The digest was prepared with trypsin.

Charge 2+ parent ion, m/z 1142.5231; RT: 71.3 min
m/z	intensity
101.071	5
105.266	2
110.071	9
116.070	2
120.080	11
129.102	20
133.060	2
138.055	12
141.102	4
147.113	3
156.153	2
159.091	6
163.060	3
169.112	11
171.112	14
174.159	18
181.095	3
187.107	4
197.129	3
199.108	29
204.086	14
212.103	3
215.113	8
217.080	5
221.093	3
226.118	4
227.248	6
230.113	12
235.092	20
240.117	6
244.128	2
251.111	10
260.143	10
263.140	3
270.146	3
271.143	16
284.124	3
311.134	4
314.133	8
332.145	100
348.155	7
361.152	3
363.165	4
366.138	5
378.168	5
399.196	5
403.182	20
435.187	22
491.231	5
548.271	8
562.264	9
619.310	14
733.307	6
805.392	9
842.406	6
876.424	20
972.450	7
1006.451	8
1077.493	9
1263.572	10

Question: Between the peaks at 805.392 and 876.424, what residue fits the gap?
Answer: The gap equals 71.032 and corresponds to alanine (A), which has a residue mass of 71.037.

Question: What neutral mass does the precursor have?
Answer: The neutral mass is 2283.032 Da, from (m/z − 1.00728) × 2.

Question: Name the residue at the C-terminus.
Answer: D = aspartate.

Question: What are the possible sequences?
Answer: DVYGIAWASNWQYAQQAPTD
How sure: 99%
Also possible: none found

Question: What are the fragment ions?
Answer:
imm Q: 101.071
imm W: 159.091
int. GI: 171.112
int. PT-H2O: 181.095
a2: 187.107
int. PT: 199.108
y2-H2O: 217.080
int. YG: 221.093
y2: 235.092
int. VY: 263.140
int. APT: 270.146
y3-H2O: 314.133
y3: 332.145
int. QYA: 363.165
b3: 378.168
int. AQQA: 399.196
y4: 403.182
b4: 435.187
b5: 548.271
b6: 619.310
b7: 805.392
b8: 876.424
b10: 1077.493
b11: 1263.572

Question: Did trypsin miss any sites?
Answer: No site was missed.